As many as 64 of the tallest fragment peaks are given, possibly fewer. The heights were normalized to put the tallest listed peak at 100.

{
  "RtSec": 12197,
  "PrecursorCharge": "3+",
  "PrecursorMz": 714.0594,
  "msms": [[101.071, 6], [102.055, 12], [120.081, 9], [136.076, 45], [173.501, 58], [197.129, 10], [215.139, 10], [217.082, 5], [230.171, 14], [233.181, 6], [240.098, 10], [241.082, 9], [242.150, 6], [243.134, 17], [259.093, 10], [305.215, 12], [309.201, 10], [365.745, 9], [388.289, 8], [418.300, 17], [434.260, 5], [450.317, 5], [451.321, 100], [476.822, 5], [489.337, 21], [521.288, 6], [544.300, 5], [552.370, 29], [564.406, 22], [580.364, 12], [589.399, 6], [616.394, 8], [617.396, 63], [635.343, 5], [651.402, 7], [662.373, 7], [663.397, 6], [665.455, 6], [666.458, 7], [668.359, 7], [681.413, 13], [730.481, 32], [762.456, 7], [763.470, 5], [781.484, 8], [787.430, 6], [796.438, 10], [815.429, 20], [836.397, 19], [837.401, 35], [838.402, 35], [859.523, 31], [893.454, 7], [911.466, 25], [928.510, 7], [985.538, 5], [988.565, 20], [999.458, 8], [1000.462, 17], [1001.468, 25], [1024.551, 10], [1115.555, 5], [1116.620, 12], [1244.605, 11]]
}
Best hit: (+304.21)-IAQLEEQLDN(+0.98)ETK(+304.21)
Match probability: 99%
Molecular formula: C80[13C]14H156N18[15N]4O33
Share of listed intensity explained: 49%
Source protein: Myosin-9 (Myh9, Q8VDD5)
Taxon: Mus musculus
Order not fixed by the main ion series: none
Peak labels: y1 (451.321), y2 (552.370), y3 (681.413), y4 (796.438), y5 (911.466), y6 (1024.551), b1 (418.300), b2 (489.337), b3 (617.396), b4 (730.481), b5 (859.523), b6 (988.565), b7 (1116.620), y3-H2O (663.397), y5-H2O (893.454), a3 (589.399), LE-CO internal (215.139), EE-H2O internal (241.082), QL internal (242.150), LE internal (243.134), EE internal (259.093), immonium Q (101.071), immonium E (102.055), whole tag (305.215)

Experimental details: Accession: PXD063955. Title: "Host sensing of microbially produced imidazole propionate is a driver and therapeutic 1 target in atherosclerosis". Sample source (organism): Mus musculus. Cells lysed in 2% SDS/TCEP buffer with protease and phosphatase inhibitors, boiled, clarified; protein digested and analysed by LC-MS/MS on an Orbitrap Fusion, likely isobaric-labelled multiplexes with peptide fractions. Digest: trypsin. Mass spectrometer: Orbitrap Fusion. Fragmentation method: HCD.